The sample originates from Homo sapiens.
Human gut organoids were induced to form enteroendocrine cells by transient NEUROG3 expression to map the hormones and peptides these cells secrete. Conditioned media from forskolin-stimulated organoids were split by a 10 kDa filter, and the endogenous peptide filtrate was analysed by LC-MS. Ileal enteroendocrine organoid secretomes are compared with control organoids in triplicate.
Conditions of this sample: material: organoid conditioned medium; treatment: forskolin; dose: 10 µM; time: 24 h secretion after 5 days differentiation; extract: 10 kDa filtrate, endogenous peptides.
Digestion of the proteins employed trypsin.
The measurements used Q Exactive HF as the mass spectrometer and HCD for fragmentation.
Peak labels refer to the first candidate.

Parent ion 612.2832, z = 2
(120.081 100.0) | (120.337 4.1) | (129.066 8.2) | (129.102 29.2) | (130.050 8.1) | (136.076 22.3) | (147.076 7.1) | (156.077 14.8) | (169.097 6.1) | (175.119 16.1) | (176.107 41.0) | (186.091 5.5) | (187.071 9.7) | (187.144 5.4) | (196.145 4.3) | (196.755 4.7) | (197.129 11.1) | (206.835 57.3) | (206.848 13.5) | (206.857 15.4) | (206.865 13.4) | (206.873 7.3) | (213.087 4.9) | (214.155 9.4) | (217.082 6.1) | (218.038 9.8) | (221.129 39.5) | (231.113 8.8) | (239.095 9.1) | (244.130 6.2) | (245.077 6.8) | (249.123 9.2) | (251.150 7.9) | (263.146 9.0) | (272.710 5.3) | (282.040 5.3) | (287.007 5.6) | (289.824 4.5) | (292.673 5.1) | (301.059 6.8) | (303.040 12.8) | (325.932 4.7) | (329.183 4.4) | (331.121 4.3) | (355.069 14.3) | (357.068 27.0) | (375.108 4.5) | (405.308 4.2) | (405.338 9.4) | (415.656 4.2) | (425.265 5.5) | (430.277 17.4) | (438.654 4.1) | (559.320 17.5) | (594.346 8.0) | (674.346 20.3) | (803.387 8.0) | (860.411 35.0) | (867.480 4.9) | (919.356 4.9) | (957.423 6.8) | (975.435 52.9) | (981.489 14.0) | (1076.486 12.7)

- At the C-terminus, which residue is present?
  Arginine, symbol R.

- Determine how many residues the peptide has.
  Residue count: 11.

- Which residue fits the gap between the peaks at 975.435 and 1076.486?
  The gap is 101.051, which matches threonine (T), residue mass 101.048.

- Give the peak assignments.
  175.119 (y(1)), 430.277 (y(4)), 559.320 (y(5)), 674.346 (y(6)), 803.387 (y(7)), 860.411 (y(8)), 975.435 (y(9)), 1076.486 (y(10)), 249.123 (b(2)), 957.423 (y(9)-H2O), 231.113 (b(2)-H2O), 221.129 (a(2)), 120.081 (imm F)

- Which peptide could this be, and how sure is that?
  FTDGEDEALAR
Est. probability: 99%
Alternatives: n/a

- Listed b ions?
  b2.

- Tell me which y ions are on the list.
  y1, y4, y5, y6, y7, y8, y9 and y10.

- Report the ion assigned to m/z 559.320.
  Peak m/z 559.320 -> y(5): the last 5 residues (EALAR), charge 1+.

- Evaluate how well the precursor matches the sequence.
  A theoretical m/z of 612.2806 puts the error at +4.3 ppm.